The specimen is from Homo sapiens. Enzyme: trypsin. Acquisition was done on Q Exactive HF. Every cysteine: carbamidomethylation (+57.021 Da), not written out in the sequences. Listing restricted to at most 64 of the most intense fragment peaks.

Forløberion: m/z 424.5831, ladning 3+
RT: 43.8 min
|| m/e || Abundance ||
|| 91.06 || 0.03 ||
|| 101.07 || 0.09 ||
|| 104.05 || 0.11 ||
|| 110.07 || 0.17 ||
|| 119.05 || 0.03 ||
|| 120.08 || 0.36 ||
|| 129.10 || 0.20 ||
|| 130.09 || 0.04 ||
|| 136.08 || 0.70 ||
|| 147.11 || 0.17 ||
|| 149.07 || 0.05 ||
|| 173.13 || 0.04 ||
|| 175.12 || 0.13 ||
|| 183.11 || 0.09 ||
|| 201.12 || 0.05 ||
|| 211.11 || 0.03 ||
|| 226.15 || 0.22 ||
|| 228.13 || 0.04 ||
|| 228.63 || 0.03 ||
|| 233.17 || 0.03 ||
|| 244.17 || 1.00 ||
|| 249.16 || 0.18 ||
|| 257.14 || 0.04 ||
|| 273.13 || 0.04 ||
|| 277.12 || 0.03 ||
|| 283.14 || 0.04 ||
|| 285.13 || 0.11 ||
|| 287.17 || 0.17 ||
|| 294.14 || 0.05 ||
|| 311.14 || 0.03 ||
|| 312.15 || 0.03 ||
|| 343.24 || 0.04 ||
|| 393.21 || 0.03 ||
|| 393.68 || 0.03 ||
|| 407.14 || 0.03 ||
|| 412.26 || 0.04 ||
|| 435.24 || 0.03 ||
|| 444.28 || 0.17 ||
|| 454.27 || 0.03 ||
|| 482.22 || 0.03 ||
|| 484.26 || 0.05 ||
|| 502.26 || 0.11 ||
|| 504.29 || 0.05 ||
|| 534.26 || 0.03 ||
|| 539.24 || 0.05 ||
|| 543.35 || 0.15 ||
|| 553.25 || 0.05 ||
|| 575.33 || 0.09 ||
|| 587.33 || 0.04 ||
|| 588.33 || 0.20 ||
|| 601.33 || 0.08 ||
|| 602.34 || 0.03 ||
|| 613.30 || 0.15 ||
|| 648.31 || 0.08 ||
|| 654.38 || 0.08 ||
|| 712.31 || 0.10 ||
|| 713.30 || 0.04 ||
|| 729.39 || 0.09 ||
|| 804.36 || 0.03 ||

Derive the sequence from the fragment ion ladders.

Precursor neutral mass is 1270.727 Da (m/z 424.5831, charge state 3+).

y ions read from the C-terminal end; the starting point is water plus a proton (19.018):
y1 147.11: +128.09 = K
y2 244.17: +97.06 = P
y3 343.24: +99.07 = V
y4 444.28: +101.04 = T
y5 543.35: +99.07 = V
The last y ion falls 728.38 short of MH+, which corresponds to a gap of unknown composition

From the N-terminus, the b series, with one proton (1.007) as its origin:
b2 226.15: +225.14 = possibly K + P (order not shown)
b4 502.26: +276.11 = possibly E + F (order not shown)
b5 601.33: +99.07 = V
b6 729.39: +128.06 = Q

Putting the steps together: <gap 225.14><gap 276.11>VQVTVPK. This is not a full sequence.

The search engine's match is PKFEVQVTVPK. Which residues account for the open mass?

225.14: PK, 225.148 by calculation
276.11: FE, 276.111 by calculation
The whole peptide comes to 1270.729 Da, against 1270.727 measured.

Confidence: confident, 99%
Labelled peaks:
immonium Q	101.07
immonium F	120.08
y1-H2O	129.10
y1-NH3	130.09
y1	147.11
internal VT-CO	173.13
internal VT-H2O	183.11
internal VT	201.12
b2	226.15
internal VQ	228.13
y2	244.17
internal FE	277.12
y3	343.24
y4	444.28
b4-H2O	484.26
b4	502.26
y5	543.35
b5	601.33
y6-NH3	654.38
b6	729.39